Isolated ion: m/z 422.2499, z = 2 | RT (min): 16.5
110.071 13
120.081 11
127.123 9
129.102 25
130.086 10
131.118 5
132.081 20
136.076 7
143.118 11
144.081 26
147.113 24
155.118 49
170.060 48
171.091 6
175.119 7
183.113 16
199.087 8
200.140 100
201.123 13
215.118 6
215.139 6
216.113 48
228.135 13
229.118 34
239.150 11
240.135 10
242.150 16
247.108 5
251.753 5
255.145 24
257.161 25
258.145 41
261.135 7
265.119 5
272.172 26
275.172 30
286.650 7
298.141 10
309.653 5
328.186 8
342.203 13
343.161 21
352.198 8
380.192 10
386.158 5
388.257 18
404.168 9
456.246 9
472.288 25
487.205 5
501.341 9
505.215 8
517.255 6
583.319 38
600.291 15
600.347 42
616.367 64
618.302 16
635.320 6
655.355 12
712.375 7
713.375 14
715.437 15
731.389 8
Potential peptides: {"[+57.0215]-AVDLIQK": 0.85, "something unlisted": 0.15}
Modified residues: carbamidomethylation on the N-terminus
Chemical formula: C37H66N10O12
Theoretical neutral mass: 842.4862 Da
Precursor error: -1.1 ppm
Explained intensity: 38%
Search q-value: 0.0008
Observed mass: 842.485 Da
Residues whose order the peaks leave open: none
Annotated peaks:
y1-H2O+: 129.102
y1-NH3+: 130.086
y1+: 147.113
a2+: 200.140
b2+: 228.135
y2-H2O+: 257.161
y2-NH3+: 258.145
y2+: 275.172
internal-VDL: 328.186
internal-DLI: 342.203
b3+: 343.161
y3+: 388.257
b4+: 456.246
y4+: 501.341
y5+: 616.367
y6+: 715.437

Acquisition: Digestion protease: trypsin. Instrument for these spectra: Q Exactive.